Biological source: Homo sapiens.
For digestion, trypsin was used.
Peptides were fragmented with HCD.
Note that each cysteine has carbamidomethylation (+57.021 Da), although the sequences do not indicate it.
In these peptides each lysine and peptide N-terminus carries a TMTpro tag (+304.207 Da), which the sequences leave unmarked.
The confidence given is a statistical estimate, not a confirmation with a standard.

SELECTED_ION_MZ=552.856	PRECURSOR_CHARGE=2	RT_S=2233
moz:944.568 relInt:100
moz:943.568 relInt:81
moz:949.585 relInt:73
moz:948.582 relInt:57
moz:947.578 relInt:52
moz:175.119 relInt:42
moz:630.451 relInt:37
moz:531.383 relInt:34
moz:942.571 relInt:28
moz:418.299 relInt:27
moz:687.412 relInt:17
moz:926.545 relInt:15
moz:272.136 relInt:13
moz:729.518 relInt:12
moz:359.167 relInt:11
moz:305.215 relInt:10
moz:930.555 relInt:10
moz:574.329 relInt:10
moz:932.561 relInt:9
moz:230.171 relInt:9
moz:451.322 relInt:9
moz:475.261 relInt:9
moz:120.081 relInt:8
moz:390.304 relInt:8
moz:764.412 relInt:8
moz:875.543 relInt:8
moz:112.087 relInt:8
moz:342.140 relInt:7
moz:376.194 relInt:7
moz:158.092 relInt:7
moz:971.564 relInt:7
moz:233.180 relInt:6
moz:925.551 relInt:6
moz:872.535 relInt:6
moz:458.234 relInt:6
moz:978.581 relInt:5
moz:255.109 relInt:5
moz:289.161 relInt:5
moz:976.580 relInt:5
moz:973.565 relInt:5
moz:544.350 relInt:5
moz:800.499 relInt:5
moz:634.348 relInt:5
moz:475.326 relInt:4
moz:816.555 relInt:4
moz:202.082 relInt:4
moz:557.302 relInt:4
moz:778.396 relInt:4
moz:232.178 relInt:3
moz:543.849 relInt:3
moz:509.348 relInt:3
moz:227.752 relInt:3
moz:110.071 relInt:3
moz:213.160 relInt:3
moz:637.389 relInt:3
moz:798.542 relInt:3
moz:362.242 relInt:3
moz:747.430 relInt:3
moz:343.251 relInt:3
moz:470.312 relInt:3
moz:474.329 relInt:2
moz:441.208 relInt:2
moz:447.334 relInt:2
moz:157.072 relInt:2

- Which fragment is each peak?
  175.12 y1 | 289.16 y2 | 376.19 y3 | 475.26 y4 | 574.33 y5 | 687.41 y6 | 418.30 b1 | 531.38 b2 | 630.45 b3 | 729.52 b4 | 816.56 b5 | 158.09 y1-NH3 | 272.14 y2-NH3 | 359.17 y3-NH3 | 458.23 y4-NH3 | 557.30 y5-NH3 | 798.54 b5-H2O | 390.30 a1 | 543.85 parent-H2O(2+) | 112.09 immonium R-NH3 | 305.22 whole tag

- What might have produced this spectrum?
    LIVVSNR	0.99